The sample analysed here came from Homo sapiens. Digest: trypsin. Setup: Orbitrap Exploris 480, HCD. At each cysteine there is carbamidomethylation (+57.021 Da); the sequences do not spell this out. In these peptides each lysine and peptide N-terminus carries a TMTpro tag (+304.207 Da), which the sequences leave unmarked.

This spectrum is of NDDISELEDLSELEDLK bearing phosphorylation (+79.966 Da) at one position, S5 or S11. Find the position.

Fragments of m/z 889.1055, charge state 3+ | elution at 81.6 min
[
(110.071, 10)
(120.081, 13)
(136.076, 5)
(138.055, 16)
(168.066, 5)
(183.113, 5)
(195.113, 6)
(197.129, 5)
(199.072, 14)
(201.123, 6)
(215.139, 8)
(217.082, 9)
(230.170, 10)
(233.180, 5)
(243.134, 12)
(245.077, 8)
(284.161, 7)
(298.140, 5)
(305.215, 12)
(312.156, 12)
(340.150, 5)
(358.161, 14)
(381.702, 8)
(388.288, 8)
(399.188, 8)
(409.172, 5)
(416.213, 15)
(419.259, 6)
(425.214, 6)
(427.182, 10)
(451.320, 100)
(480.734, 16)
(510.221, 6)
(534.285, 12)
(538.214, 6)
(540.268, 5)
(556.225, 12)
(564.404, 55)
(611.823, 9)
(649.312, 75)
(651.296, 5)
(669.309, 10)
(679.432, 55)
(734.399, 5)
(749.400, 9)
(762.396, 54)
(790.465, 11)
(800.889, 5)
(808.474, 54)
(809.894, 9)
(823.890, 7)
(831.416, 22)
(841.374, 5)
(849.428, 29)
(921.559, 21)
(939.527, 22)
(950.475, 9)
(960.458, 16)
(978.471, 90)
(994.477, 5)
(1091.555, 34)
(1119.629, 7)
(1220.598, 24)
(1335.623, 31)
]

S11 is the modified position, so the peptide reads NDDISELEDLS[+79.9663]ELEDLK. The site that agrees with b6 at 978.471, b7 at 1091.555 and b9 at 1335.623 is S11 and not S5.

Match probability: 0.99
Identified fragments:
451.320	y1
564.404	y2
679.432	y3
808.474	y4
921.559	y5
419.259	b1
534.285	b2
649.312	b3
762.396	b4
849.428	b5
978.471	b6
1091.555	b7
1220.598	b8
1335.623	b9
790.465	y4-H2O
1119.629	y7-H3PO4
831.416	b5-H2O
960.458	b6-H2O
734.399	a4
950.475	a6
183.113	int. IS-H2O
199.072	int. SE-H2O
201.123	int. IS
215.139	int. EL-CO
217.082	int. SE
243.134	int. EL
245.077	int. ED
340.150	int. LED-H2O
358.161	int. LED
305.215	whole tag